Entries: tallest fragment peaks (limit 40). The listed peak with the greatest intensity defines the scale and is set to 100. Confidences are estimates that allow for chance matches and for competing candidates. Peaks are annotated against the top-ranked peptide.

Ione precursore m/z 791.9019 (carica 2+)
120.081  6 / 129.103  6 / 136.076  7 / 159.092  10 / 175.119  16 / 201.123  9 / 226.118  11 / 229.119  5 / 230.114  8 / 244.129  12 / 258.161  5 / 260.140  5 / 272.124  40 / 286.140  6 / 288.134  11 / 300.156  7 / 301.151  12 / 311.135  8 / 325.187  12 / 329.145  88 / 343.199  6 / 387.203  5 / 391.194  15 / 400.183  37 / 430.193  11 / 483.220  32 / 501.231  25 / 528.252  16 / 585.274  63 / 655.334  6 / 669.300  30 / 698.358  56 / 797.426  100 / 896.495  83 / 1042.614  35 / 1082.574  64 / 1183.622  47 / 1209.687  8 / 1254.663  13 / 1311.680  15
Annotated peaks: 797.426 y7, 329.145 b3, 896.495 y8, 1082.574 y9, 585.274 y5, 698.358 y6, 1183.622 y10, 272.124 b2, 400.183 b4, 483.220 b5-H2O, 669.300 b6-H2O, 501.231 b5, 528.252 y4, 175.119 y1, 391.194 y3, 1311.680 y12, 1254.663 y11, 301.151 a3, 244.129 a2, 288.134 int(TW), 159.092 W immonium, 230.114 int(GAT), 311.135 b3-H2O, 343.199 int(LGAT), 387.203 int(TWV), 260.140 int(TW-CO)
Potential peptides:
1. [+43.0058]-DLGATWVVLGHSER 85%
PTMs: carbamylation on the N-terminus
Molecular formula: C69H107N21O22
Calculated monoisotopic mass: 1581.7900 Da
Intensity explained: 86%
Cleavages seen: 11 of 13
Order not fixed by the main ion series: D1-L2, S12-E13

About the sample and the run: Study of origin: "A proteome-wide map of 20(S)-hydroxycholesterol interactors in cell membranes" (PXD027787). Species: Mus musculus. Conditions of this sample: strain: NIH3T3; material: cell lysate; extract: biotinylated 20(S)-hydroxycholesterol probe pulldown. Peptides were produced with trypsin as the protease. How were the ions fragmented? By HCD.